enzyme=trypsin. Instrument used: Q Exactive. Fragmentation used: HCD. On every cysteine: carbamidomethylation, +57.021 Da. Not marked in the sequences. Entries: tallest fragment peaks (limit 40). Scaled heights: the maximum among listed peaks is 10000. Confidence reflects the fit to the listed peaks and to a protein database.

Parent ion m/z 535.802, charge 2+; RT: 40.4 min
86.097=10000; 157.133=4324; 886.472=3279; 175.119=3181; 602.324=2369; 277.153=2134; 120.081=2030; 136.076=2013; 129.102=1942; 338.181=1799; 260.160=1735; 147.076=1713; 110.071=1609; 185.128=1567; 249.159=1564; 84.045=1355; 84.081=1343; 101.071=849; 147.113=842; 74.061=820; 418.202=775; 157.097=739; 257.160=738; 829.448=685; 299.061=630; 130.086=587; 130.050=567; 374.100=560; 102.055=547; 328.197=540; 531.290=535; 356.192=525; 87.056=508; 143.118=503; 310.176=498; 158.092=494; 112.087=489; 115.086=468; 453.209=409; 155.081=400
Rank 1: ALGGGIAIQDR (prob. 99%)
Mods: none; Chemical formula: C45H79N15O15; Theoretical neutral mass: 1069.5880 Da; Intensity explained: 57%; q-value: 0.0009
Ions assigned: 84.045 immonium Q-NH3, 86.097 immonium L/I, 101.071 immonium Q, 112.087 immonium R-NH3, 157.133 a2, 158.092 y1-NH3, 175.119 y1, 185.128 b2, 328.197 a5, 338.181 b5-H2O, 356.192 b5, 418.202 y3, 531.290 y4, 602.324 y5, 829.448 y8, 886.472 y9